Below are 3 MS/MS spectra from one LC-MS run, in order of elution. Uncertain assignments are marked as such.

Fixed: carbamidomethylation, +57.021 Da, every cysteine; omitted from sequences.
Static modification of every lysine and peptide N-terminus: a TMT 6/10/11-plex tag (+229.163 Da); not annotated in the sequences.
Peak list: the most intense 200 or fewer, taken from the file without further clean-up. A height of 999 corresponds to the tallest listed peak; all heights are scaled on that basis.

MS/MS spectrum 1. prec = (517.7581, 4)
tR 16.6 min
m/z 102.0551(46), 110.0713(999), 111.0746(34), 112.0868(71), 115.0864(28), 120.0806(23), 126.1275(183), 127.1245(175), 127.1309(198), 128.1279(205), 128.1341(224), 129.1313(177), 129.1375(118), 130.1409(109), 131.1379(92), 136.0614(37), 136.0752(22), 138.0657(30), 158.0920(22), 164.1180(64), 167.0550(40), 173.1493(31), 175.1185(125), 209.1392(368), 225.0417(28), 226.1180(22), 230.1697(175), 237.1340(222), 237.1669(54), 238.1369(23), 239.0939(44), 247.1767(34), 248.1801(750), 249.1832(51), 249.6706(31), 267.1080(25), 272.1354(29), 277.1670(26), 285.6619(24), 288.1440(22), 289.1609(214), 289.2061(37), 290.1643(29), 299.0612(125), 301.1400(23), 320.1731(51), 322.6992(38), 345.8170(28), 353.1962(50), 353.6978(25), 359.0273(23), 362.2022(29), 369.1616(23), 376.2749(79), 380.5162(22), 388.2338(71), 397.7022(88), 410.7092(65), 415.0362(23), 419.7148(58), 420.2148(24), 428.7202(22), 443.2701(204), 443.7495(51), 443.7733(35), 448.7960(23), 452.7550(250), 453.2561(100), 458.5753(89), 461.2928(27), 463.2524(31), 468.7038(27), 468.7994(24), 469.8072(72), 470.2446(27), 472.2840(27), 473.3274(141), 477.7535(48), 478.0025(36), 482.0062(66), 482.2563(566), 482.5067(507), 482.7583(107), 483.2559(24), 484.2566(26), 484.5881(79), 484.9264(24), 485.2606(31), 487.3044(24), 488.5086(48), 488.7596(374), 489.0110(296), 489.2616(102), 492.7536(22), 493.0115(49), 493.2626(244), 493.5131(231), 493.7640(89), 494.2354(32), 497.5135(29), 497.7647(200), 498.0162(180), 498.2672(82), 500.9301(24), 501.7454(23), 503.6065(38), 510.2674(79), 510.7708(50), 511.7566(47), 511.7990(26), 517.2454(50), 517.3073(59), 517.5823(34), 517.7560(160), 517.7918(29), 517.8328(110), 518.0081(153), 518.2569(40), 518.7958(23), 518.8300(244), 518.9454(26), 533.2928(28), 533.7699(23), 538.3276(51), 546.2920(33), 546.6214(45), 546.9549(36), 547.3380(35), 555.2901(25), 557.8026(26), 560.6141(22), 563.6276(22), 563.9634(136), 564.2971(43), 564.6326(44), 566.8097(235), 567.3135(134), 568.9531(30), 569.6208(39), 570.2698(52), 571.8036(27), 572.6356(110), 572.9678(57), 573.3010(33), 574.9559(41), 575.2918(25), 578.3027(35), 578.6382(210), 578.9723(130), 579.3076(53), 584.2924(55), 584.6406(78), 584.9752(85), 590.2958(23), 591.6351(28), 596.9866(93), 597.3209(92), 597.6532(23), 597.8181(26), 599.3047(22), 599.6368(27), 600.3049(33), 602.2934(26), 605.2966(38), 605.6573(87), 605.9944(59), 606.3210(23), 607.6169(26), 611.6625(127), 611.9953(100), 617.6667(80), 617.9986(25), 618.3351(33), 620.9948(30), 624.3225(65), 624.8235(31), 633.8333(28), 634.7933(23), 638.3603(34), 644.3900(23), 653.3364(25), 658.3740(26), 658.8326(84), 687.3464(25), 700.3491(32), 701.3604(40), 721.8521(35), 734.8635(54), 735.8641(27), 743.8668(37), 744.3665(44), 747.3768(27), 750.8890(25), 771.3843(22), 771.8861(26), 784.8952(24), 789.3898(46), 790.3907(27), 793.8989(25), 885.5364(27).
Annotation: imm(H) (110.0713); y5++ (452.7550); precursor-H3PO4++++ (493.2626); y7++ (566.8097); precursor-H3PO4++++ isotope (493.5131); reporter ion (128.1341); y2 (289.1609); reporter ion (128.1279); reporter ion (127.1309); reporter ion (126.1275); reporter ion (129.1313); reporter ion (127.1245); tag ion (230.1697); precursor++++ (517.7560); precursor++++ isotope (518.0081); y7++ isotope (567.3135); y1 (175.1185); reporter ion (129.1375); reporter ion (130.1409); y5++ isotope (453.2561); reporter ion (131.1379); precursor-H3PO4++++ 2nd isotope (493.7640); y9-H3PO4++ (658.8326); y6++ (510.2674); y4++ (388.2338); imm(R-NH3) (112.0868); y8++ (624.3225); b6-H3PO4++ (419.7148); y5-H2O++ (443.7495); y6++ isotope (510.7708); imm(E) (102.0551); precursor++++ 2nd isotope (518.2569); imm(H) isotope (111.0746); y8++ isotope (624.8235); y2 isotope (290.1643); b5-H3PO4++ (362.2022); y2-NH3 (272.1354); b6++ (468.7038); b3++ (277.1670); y7-H2O++ (557.8026); b6-H3PO4++ isotope (420.2148); b8-H3PO4++ (533.7699); y1-NH3 (158.0920)
Sequences that fit: {"HVSTS(+79.97)DIDEKENR": 0.60, "HVS(+79.97)TSDIDEKENR": 0.30, "HVST(+79.97)SDIDEKENR": 0.05}

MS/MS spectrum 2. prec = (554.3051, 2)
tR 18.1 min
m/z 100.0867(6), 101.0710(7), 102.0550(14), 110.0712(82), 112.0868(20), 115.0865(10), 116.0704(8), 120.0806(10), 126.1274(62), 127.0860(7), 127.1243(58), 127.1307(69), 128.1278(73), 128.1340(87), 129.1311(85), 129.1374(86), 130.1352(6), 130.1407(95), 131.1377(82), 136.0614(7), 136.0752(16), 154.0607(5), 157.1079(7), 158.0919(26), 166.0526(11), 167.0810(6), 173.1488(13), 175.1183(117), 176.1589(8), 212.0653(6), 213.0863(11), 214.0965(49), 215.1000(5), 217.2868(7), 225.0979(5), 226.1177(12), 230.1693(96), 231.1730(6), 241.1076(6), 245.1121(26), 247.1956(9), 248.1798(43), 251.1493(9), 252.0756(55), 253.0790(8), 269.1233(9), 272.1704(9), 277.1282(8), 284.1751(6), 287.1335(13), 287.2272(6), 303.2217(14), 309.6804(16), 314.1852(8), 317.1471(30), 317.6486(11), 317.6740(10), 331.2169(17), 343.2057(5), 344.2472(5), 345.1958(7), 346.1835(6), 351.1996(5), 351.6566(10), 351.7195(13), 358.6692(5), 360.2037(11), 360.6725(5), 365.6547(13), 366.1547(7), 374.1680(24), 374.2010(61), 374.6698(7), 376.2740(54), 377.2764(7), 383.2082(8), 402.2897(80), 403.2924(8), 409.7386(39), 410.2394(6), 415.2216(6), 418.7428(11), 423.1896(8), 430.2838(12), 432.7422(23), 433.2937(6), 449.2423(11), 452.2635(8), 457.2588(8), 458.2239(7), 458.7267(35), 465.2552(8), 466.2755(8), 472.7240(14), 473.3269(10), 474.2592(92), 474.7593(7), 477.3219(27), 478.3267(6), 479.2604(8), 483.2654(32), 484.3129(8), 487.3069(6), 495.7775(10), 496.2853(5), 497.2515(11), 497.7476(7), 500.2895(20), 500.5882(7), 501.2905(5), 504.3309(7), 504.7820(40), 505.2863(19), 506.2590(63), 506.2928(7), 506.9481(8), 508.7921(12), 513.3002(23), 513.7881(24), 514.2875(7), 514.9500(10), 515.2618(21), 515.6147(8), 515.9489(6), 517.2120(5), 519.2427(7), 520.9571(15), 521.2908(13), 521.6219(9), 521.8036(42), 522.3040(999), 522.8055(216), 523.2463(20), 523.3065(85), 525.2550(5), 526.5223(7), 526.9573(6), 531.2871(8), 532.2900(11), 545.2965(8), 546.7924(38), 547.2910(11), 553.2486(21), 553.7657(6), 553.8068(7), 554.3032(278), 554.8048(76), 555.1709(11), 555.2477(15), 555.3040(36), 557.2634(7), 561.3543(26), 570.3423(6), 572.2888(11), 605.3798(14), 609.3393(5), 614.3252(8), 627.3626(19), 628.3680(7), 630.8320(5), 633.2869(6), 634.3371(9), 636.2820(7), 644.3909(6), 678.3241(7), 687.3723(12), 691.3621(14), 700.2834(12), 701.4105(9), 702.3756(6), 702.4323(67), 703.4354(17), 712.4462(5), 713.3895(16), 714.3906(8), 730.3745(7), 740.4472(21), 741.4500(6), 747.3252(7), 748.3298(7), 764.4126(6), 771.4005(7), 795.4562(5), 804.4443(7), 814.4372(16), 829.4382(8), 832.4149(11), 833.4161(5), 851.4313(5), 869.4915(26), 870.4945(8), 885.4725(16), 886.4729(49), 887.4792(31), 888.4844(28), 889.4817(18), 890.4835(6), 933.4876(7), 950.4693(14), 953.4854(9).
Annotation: precursor-CH4SO++ (522.3040); precursor++ (554.3032); precursor-CH4SO++ isotope (522.8055); y1 (175.1183); tag ion (230.1693); reporter ion (130.1407); reporter ion (128.1340); reporter ion (129.1374); reporter ion (129.1311); precursor-CH4SO++ 2nd isotope (523.3065); reporter ion (131.1377); a2 (402.2897); precursor++ isotope (554.8048); reporter ion (128.1278); reporter ion (127.1307); reporter ion (126.1274); reporter ion (127.1243); precursor++ 2nd isotope (555.3040); y1-NH3 (158.0919); b7-CH4SO (869.4915); b6-CH4SO (740.4472); imm(R-NH3) (112.0868); b5-CH4SO (627.3626); b1 (331.2169); y7-CH4SO (713.3895); b5 (691.3621); imm(E) (102.0550); a1 (303.2217); y2-NH3 (287.1335); b2 (430.2838); b4 (634.3371); y6-CH4SO (614.3252); b7-CH4SO isotope (870.4945); y5 (531.2871); y7-CH4SO isotope (714.3906); precursor-H2O++ (545.2965); a2 isotope (403.2924); y1-H2O (157.1079); y6 (678.3241); b5-CH4SO isotope (628.3680); b6 (804.4443); b7 (933.4876); reporter ion (130.1352); tag ion isotope (231.1730); b6-CH4SO isotope (741.4500); b4-CH4SO (570.3423)
Sequences that fit: {"TVM(+15.99)GGLER": 0.90}

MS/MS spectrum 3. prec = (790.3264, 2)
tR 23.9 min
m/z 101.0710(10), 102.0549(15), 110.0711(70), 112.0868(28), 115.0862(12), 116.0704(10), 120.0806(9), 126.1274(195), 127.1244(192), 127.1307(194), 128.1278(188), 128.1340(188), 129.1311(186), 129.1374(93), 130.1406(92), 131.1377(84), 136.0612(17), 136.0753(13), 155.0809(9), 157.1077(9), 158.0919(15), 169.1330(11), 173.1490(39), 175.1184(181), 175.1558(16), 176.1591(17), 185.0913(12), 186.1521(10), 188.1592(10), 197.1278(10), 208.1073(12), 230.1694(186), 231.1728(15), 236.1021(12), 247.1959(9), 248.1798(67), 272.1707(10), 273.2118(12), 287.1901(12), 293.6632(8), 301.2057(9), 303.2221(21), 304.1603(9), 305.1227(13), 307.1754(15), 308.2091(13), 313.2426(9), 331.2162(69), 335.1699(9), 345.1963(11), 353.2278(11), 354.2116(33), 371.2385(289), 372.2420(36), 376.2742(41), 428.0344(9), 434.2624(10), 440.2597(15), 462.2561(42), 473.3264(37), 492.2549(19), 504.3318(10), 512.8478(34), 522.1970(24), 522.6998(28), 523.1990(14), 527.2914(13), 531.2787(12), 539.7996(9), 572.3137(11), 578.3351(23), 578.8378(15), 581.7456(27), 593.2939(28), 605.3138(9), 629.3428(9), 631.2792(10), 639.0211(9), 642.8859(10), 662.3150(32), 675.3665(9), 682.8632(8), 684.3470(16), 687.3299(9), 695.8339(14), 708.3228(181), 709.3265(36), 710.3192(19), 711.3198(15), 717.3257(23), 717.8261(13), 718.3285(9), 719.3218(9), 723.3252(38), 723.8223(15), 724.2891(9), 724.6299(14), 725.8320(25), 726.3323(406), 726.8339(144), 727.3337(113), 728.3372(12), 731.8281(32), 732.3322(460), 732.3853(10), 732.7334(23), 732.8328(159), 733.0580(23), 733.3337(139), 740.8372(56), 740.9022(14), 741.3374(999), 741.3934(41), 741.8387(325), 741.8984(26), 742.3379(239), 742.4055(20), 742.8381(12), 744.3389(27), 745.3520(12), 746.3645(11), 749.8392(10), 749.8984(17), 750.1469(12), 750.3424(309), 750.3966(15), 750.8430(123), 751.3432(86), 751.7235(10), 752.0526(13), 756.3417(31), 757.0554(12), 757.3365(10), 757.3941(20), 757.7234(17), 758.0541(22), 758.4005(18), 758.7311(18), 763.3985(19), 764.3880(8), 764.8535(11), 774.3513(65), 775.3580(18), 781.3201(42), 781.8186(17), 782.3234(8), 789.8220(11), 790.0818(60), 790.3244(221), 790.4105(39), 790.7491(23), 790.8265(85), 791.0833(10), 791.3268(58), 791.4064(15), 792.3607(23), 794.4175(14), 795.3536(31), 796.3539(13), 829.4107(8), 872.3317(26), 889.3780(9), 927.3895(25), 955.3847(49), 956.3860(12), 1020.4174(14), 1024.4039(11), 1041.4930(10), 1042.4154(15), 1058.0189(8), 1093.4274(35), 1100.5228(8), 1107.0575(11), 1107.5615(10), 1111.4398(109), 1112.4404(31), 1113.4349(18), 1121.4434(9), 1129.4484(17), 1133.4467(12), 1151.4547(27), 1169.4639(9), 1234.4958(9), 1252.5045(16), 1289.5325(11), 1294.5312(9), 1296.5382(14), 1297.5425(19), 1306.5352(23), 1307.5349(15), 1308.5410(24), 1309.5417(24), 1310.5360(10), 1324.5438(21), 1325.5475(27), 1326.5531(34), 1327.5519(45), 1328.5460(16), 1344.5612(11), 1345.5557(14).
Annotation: precursor-H3PO4++ (741.3374); precursor-H3PO4++ isotope (741.8387); y3 (371.2385); precursor-H3PO4++ 2nd isotope (742.3379); precursor++ (790.3244); reporter ion (126.1274); reporter ion (127.1307); reporter ion (127.1244); reporter ion (128.1278); reporter ion (128.1340); tag ion (230.1694); reporter ion (129.1311); y1 (175.1184); b4 (708.3228); b8-H3PO4 (1111.4398); reporter ion (129.1374); reporter ion (130.1406); precursor++ isotope (790.8265); reporter ion (131.1377); b1 (331.2162); y7-H3PO4 (774.3513); precursor++ 2nd isotope (791.3268); b6 (955.3847); precursor-H2O++ (781.3201); b2 (462.2561); b4 isotope (709.3265); y3 isotope (372.2420); y3-NH3 (354.2116); b5 (795.3536); b8-H3PO4 isotope (1112.4404); b3 (593.2939); imm(R-NH3) (112.0868); y10-H3PO4 (1151.4547); y7 (872.3317); a6 (927.3895); a1 (303.2221); b8-H3PO4 2nd isotope (1113.4349); y7-H3PO4 isotope (775.3580); precursor-H2O++ isotope (781.8186); tag ion isotope (231.1728); y4-H3PO4 (440.2597); b7 (1042.4154); y1-NH3 (158.0919); y9-H3PO4 (1020.4174); y5-H3PO4 (527.2914); b5 isotope (796.3539); b6 isotope (956.3860); precursor-H3PO4++ 3rd isotope (742.8381); int. PV-CO (169.1330); y3-H2O (353.2278); b7-H2O (1024.4039); int. PV (197.1278); a2 (434.2624); y8-H3PO4 (889.3780); y1-H2O (157.1077); precursor-H2O++ 2nd isotope (782.3234)
Sequences that fit: {"TMMDSCSS(+79.97)PVR": 0.99}

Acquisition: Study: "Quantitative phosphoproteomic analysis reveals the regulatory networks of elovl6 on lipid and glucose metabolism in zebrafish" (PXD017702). Organism(s): Danio rerio. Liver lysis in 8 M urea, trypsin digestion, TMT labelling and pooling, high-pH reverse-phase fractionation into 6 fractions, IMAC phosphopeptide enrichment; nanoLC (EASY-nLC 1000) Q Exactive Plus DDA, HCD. Recorded for this sample: material: liver; extract: IMAC phosphopeptide enrichment; tmt mix: wild type and elovl6 knockout livers. Enzyme used for proteolysis: trypsin. The instrument in this experiment was Q Exactive Plus; ions were fragmented by HCD.